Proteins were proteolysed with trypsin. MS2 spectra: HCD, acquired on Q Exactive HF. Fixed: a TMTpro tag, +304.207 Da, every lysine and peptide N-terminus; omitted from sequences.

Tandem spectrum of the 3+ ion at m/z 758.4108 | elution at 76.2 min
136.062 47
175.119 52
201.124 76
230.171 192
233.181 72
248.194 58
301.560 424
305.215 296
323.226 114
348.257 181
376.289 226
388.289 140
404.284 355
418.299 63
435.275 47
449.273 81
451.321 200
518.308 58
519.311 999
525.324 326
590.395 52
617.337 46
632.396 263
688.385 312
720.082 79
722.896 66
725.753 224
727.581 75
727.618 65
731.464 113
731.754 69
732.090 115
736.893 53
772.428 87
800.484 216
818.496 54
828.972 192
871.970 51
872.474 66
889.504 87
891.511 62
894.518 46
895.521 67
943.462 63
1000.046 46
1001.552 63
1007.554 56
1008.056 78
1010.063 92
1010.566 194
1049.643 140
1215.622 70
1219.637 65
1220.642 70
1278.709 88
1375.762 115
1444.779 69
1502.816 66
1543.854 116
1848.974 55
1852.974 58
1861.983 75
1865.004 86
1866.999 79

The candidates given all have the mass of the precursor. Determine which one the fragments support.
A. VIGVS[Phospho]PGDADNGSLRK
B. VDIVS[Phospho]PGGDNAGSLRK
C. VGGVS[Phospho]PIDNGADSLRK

Option B, VDIVS[Phospho]PGGDNAGSLRK. Matching b and y ions: 2 for A, 10 for B and 2 for C.

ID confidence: almost certain
Identified fragments: 201.124: SL internal, 305.215: whole tag, 376.289: a1+, 404.284: b1+, 451.321: y1+, 519.311: b2+, 525.324: y7++, 590.395: y2-NH3+, 632.396: b3+, 688.385: y11++, 722.896: y12-H3PO4++, 725.753: precursor-H3PO4+++, 731.464: b4+, 772.428: y13-H3PO4++, 800.484: b5-H3PO4+, 828.972: y14-H3PO4++, 1049.643: y7+, 1278.709: y10+, 1375.762: y11+, 1444.779: y12-H3PO4+, 1543.854: y13-H3PO4+